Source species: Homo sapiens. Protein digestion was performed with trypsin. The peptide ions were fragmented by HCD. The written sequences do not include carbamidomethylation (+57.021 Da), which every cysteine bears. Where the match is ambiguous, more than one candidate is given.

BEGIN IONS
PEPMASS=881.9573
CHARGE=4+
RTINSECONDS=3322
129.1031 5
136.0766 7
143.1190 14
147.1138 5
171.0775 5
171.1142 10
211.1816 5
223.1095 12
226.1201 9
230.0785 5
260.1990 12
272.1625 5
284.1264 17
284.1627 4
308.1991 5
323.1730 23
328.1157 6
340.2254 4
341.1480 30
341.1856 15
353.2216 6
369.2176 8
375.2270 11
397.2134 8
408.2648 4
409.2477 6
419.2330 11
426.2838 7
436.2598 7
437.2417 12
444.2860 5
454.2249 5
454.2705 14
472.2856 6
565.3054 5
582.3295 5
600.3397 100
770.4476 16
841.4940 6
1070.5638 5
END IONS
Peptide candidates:
1. GLTSIPADIPDDATTLYLQNNQINN[Deamidated]AGIPQDLK (30%)
2. GLTSIPADIPDDATTLYLQNNQIN[Deamidated]NAGIPQDLK (30%)
3. GLTSIPADIPDDATTLYLQNNQINNAGIPQDLK isolated at M+1 (15%)
Measured neutral mass: 3523.800 Da
What each peak is for the leading candidate: 129.1031 is y1-H2O+; 136.0766 is imm. Y; 143.1190 is a2+; 147.1138 is y1+; 171.1142 is b2+; 226.1201 is int PQ; 230.0785 is int NN[Deamidated]; 260.1990 is y2+; 272.1625 is b3+; 284.1264 is int PAD; 328.1157 is int PDD; 341.1480 is int PQD; 341.1856 is b4-H2O+; 369.2176 is int SIPA; 375.2270 is y3+; 397.2134 is int IPAD; 444.2860 is a5+; 454.2705 is b5-H2O+; 472.2856 is b5+; 582.3295 is y5-H2O+; 600.3397 is y5+; 770.4476 is y7+; 1070.5638 is y10+